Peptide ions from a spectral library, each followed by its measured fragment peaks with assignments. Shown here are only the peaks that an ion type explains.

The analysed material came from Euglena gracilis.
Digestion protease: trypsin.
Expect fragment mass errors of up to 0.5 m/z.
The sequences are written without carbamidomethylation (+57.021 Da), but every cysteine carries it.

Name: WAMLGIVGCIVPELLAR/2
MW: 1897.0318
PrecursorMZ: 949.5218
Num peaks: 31
258.1 74 b2
359.2 69 y3
389.1 151 b3
474.2 150 a4
484.2 67 b4-18
502.2 164 b4
542.2 78 b5-17
559.2 368 b5
601.3 88 y5
644.3 300 a6
672.3 633 b6
673.3 245 b6 isotope
698.4 999 y6
743.4 77 a7
755.4 93 y14^2+
771.4 418 b7
772.4 137 b7 isotope
797.5 495 y7
798.5 184 y7 isotope
820.9 176 y15^2+
828.4 127 b8
910.6 197 y8
988.5 71 b9
1070.6 133 y9
1071.6 97 y9 isotope
1101.5 89 b10
1127.6 619 y10
1128.6 68 y10 isotope
1200.6 122 b11
1226.7 327 y11
1396.8 97 y13
Match confidence: firm

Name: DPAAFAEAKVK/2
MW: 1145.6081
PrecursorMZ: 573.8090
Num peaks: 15
266.1 178 b3-18
284.1 522 b3
355.1 999 b4
374.2 129 y3
428.2 155 y4-17
445.3 317 y4
502.2 161 b5
516.3 384 y10^2+
627.4 149 y6-18
628.3 150 y6-17
645.4 892 y6
792.4 498 y7
863.5 985 y8
864.5 286 y8 isotope
934.5 476 y9
Match confidence: firm